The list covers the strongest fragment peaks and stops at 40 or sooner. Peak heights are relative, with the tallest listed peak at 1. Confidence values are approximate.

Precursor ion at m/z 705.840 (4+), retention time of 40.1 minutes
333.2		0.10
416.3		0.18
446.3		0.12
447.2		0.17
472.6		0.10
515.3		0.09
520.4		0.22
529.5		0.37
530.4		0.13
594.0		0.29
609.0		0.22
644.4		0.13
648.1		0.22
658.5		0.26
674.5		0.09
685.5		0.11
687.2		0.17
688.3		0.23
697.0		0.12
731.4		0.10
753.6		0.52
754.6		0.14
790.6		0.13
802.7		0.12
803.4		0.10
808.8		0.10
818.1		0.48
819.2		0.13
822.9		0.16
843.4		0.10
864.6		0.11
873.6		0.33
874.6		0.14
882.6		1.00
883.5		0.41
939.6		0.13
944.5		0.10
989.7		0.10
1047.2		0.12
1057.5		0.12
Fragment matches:
ion	m/z
y15²⁺	882.6
y13²⁺	753.6
y14²⁺	818.1
y4	529.5
y15-H2O²⁺	873.6
b10²⁺	594.0
b11²⁺	658.5
y10²⁺	609.0
y3	416.3
b12²⁺	687.2
y5	644.4
y4 M+1	530.4
b9	1057.5
y18²⁺	1047.2
b21³⁺ or b14²⁺	802.7
y6	731.4
y17²⁺	989.7
b8	944.5
b7	843.4
y11²⁺	674.5
Best match: KLM(ox)HMADTIEEGTMPKEMSDIIQR 50%; else KLMHM(ox)ADTIEEGTMPKEMSDIIQR 45%
Measured neutral mass: 2819.331 Da

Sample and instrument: Sample from Rattus norvegicus. Recorded for this sample: strain: Brown Norway; material: retina. Digestion of the proteins employed trypsin. Instrument used: LTQ Orbitrap Velos. Fragment m/z values are accurate only to about 0.5.